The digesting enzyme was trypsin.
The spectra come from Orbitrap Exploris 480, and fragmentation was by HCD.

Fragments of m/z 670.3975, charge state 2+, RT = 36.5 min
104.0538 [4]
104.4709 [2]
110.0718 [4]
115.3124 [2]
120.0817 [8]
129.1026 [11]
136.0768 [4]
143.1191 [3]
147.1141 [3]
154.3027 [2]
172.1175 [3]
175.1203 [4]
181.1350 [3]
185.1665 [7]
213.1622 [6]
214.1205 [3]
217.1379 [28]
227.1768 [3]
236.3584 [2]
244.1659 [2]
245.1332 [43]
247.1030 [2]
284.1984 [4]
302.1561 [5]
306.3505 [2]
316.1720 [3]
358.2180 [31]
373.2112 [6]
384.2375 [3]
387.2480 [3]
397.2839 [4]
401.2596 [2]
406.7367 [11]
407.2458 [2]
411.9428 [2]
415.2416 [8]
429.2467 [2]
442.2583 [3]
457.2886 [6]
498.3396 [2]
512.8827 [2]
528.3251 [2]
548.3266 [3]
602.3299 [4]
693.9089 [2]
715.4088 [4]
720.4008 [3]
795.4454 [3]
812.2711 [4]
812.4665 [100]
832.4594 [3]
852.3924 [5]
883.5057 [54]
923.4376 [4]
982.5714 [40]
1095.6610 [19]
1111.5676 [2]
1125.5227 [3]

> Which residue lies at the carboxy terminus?
R, that is, arginine.

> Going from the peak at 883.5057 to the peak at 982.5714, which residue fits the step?
The spacing of 99.0657 matches valine (V), whose residue mass is 99.0684.

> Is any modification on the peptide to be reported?
Modifications to report: none.

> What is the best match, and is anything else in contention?
MLLVAPIAENLR
Reliability: 99%

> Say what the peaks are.
175.1203 is y1, 602.3299 is y5, 715.4088 is y6, 812.4665 is y7, 406.7367 is y7++, 883.5057 is y8, 442.2583 is y8++, 982.5714 is y9, 1095.6610 is y10, 548.3266 is y10++, 245.1332 is b2, 358.2180 is b3, 457.2886 is b4, 528.3251 is b5, 384.2375 is y3-H2O, 795.4454 is y7-NH3, 217.1379 is a2, 185.1665 is int(LV-CO), 213.1622 is int(LV), 227.1768 is int(LL), 284.1984 is int(LVA), 397.2839 is int(LLVA), 104.0538 is immonium M

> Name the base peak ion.
The peak at m/z 812.4665 is the ion y7, which here means the last 7 residues (PIAENLR), charge 1+.

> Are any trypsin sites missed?
Zero missed sites.

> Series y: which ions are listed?
y1, y5, y6, y7, y8, y9 and y10.